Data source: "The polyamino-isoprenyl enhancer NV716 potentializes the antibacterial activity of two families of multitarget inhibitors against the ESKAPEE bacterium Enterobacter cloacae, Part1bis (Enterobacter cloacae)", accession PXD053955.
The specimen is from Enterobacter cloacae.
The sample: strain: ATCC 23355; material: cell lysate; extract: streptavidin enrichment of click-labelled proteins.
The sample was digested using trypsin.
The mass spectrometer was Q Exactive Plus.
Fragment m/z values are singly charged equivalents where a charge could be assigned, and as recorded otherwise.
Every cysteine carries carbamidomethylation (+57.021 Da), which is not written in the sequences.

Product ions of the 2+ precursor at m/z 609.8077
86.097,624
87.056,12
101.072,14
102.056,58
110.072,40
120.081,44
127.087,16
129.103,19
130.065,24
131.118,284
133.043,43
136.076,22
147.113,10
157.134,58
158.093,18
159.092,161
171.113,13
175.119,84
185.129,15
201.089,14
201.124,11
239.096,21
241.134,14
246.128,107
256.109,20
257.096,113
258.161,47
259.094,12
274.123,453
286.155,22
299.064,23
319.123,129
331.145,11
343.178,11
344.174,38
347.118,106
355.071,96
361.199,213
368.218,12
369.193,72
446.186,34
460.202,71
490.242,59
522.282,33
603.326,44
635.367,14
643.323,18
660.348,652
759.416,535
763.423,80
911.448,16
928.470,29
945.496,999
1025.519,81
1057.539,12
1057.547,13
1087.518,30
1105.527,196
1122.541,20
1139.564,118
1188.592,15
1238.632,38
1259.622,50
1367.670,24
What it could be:
1) ICWVGLEWR: almost certain, 99%
Mods: only the fixed ones
Theoretical neutral mass: 1217.6015 Da
Error: -0.6 ppm
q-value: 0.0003
Species: Enterobacter cloacae
Order taken from the database: none
Marked peaks:
175.119 y1 +R
361.199 y2 +W
490.242 y3 +E
603.326 y4 +L
660.348 y5 +G
759.416 y6 +V
945.496 y7 +W
1105.527 y8 +C
274.123 b2 +IC
460.202 b3 +W
158.093 y1-NH3
344.174 y2-NH3
643.323 y5-NH3
928.470 y7-NH3
1087.518 y8-H2O
256.109 b2-H2O
246.128 a2
171.113 internal GL
258.161 internal WV-CO
286.155 internal WV
319.123 internal CW-CO
343.178 internal WVG
347.118 internal CW
446.186 internal CWV
86.097 imm(L/I)
102.056 imm(E)
133.043 imm(C(cam))
159.092 imm(W)